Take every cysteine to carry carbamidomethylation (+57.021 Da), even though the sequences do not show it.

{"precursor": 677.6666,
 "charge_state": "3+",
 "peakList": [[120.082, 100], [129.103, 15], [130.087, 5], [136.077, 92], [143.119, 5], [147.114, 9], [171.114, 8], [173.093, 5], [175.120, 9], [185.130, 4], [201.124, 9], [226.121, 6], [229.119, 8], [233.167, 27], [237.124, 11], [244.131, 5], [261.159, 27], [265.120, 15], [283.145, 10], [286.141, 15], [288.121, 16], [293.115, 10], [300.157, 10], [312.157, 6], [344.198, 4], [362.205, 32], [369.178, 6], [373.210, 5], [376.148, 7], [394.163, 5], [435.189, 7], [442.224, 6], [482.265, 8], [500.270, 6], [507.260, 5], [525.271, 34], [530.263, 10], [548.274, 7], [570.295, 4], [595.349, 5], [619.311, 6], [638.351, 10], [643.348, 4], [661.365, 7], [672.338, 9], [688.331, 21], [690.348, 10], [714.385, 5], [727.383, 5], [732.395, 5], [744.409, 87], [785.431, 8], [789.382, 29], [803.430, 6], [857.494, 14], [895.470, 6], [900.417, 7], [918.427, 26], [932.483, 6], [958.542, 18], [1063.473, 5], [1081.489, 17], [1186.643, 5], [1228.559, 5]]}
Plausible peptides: {"LFTADIAAFYETYYTNK": "99%"}
Modified residues: none; Elemental formula: C97H135N19O29; Theoretical neutral mass: 2029.9673 Da; Mass error: +5.2 ppm; Intensity explained: 69%; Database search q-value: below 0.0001; Measured neutral mass: 2029.978 Da; Stretches of unproven order: L1-F2, A4-D5, Y14-N16
Ion assignments: 120.082 -> F immonium, 129.103 -> y1-H2O+, 130.087 -> y1-NH3+, 136.077 -> Y immonium, 147.114 -> y1+, 173.093 -> y3-NH3++, 185.130 -> int(IA), 201.124 -> int(DI-CO), 229.119 -> int(DI), 233.167 -> a2+, 237.124 -> int(TY-CO), 244.131 -> y2-NH3+, 261.159 -> b2+, 265.120 -> int(TY), 288.121 -> int(TAD), 293.115 -> int(YE), 300.157 -> int(ADI), 344.198 -> b3-H2O+, 362.205 -> b3+, 394.163 -> int(YET), 435.189 -> int(FTAD), 507.260 -> y4-H2O+, 525.271 -> y4+, 530.263 -> b5-H2O+, 548.274 -> b5+, 643.348 -> b6-H2O+, 661.365 -> b6+, 688.331 -> y5+, 714.385 -> b7-H2O+, 732.395 -> b7+, 785.431 -> b8-H2O+, 789.382 -> y6+, 803.430 -> b8+, 900.417 -> y7-H2O+, 918.427 -> y7+, 932.483 -> b9-H2O+, 1063.473 -> y8-H2O+, 1081.489 -> y8+, 1228.559 -> y9+

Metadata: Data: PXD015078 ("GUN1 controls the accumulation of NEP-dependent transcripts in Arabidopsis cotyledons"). Origin (species): Arabidopsis thaliana. Conditions of this sample: strain: Col-0; genotype: wild type; material: seedlings (cotyledons); treatment: lincomycin; time: 6 days after sowing; extract: soluble protein fraction. The protease here was trypsin. These spectra were measured on Q Exactive.